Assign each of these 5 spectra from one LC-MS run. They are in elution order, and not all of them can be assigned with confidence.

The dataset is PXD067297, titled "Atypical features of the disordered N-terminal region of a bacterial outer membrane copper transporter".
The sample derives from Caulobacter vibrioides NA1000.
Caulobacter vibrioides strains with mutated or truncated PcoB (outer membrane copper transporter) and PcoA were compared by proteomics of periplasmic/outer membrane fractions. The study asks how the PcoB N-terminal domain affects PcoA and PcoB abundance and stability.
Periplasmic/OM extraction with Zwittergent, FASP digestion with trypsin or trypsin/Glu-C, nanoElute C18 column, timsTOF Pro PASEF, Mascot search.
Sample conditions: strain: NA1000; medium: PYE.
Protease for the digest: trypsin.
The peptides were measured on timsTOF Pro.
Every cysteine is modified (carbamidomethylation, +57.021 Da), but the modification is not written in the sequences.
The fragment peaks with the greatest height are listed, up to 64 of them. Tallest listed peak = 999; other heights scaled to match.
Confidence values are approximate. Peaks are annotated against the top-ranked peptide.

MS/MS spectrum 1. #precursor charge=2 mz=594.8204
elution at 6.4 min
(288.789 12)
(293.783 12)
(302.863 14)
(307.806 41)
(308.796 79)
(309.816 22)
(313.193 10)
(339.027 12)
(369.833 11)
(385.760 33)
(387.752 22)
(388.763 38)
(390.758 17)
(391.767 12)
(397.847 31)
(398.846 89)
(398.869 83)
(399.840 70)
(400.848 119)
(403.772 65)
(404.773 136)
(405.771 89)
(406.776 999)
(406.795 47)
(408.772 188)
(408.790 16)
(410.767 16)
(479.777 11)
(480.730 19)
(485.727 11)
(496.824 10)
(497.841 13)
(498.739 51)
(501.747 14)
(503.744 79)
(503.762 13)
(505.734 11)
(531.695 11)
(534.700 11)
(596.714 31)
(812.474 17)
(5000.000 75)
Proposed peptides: unassigned

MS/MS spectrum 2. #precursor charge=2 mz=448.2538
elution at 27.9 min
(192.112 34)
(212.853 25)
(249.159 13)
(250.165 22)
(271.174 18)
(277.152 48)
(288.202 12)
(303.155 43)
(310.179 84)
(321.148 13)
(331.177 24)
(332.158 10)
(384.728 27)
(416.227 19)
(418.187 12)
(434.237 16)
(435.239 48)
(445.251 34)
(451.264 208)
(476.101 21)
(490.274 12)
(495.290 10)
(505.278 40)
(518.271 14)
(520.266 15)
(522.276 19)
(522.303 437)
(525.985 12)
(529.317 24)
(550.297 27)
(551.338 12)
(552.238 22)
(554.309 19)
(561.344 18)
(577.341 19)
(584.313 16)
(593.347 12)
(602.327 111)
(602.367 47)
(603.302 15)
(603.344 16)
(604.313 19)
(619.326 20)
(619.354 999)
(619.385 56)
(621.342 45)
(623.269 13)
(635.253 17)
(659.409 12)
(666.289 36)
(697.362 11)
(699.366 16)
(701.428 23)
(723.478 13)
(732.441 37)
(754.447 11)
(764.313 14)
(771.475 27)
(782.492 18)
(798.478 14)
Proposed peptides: unidentified

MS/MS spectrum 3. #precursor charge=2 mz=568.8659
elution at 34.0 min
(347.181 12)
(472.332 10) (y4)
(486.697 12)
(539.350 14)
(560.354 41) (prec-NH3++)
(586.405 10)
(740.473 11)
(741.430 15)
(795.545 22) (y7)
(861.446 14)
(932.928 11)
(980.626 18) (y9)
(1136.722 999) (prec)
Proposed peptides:
#1 RGQPLLILAR | 85%
Modifications: none; Protein: Feruloyl-CoA synthetase (CCNA_00395, A0A0H3C4G9); Order not shown by the fragments: G2-Q3, P4-L6, I7-R10

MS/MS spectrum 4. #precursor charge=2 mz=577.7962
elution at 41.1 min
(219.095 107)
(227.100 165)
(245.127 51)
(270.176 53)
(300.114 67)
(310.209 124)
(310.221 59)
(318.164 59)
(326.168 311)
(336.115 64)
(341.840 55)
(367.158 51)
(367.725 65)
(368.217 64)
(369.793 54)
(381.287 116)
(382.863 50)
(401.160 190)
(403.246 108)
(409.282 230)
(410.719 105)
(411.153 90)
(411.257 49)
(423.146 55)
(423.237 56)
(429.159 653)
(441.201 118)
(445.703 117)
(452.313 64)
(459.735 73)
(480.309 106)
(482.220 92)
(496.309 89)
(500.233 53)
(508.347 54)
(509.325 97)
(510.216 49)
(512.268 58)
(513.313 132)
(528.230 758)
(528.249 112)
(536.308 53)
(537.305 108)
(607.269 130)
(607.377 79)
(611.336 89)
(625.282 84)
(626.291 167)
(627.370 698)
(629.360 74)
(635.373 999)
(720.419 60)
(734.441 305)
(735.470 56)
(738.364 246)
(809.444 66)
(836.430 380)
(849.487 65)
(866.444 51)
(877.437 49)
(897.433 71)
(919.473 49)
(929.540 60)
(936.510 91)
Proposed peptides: unassigned

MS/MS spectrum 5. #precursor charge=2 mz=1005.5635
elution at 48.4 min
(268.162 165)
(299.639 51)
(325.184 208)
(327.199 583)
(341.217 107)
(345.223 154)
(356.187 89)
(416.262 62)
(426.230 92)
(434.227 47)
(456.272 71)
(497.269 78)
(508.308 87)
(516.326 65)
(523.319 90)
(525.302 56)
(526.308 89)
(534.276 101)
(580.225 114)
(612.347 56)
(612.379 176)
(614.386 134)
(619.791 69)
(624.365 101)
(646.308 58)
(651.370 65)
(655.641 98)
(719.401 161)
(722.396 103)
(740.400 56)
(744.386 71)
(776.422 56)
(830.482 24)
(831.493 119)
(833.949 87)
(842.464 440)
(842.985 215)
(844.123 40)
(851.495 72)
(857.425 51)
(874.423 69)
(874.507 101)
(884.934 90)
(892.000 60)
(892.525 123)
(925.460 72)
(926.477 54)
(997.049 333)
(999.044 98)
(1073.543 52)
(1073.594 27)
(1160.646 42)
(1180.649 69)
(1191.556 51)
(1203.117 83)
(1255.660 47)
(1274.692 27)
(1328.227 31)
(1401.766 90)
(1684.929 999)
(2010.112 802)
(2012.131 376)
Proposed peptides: unidentified